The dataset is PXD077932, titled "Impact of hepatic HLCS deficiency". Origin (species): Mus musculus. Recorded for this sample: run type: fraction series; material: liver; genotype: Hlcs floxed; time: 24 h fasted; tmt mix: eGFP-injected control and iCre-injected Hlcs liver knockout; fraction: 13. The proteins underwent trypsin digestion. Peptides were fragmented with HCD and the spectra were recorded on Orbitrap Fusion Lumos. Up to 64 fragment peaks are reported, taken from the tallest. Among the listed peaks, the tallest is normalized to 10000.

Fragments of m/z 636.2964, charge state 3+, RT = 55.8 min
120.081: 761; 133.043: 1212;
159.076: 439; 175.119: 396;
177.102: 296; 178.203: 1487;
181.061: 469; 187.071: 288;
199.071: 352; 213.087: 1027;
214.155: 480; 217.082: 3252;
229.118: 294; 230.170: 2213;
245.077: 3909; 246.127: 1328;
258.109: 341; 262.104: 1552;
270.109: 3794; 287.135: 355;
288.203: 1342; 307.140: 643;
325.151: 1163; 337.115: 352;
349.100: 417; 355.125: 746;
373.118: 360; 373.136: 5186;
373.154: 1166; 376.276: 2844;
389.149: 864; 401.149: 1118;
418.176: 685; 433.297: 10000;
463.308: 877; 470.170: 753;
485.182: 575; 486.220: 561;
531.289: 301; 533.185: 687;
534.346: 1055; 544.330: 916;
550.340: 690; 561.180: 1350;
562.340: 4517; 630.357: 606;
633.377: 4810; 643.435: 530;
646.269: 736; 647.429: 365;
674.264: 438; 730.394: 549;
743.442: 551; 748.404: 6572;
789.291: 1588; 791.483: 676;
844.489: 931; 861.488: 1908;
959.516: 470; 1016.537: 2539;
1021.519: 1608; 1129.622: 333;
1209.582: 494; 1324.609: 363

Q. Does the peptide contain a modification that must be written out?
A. Reportable modification: yes; carbamidomethylation on C9 and a TMT 6/10/11-plex tag on K15.

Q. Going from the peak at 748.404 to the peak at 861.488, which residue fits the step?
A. With a residue mass of 113.084, leucine or isoleucine (L/I) matches the gap of 113.084.

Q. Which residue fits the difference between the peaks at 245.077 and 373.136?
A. For a gap of 128.059, the match is glutamine (Q), with residue mass 128.059.

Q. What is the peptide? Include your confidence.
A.
1. DEQIPDGMC[Carbamidomethyl]IDAEGK[TMT6plex], probability 99%

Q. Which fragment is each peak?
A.
- 376.276: y1
- 433.297: y2
- 562.340: y3
- 633.377: y4
- 748.404: y5
- 861.488: y6
- 1021.519: y7
- 1209.582: y9
- 1324.609: y10
- 245.077: b2
- 373.136: b3
- 486.220: b4
- 544.330: y3-H2O
- 730.394: y5-H2O
- 355.125: b3-H2O
- 217.082: a2
- 159.076: internal DA-CO
- 187.071: internal DA
- 213.087: internal PD
- 229.118: internal ID
- 258.109: internal EQ
- 270.109: internal PDG
- 349.100: internal GMC[Carbamidomethyl]
- 389.149: internal C[Carbamidomethyl]ID
- 401.149: internal PDGM
- 561.180: internal PDGMC[Carbamidomethyl]
- 674.264: internal PDGMC[Carbamidomethyl]I
- 133.043: immonium C(cam)
- 230.170: intact tag

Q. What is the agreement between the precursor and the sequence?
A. From the calculated m/z, 636.2956, an error of +1.2 ppm follows.

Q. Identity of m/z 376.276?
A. The ion observed at m/z 376.276 is y1. It represents the last residue (K), charge 1+.

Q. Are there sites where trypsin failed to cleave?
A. No, none.

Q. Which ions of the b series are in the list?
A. b2, b3 and b4.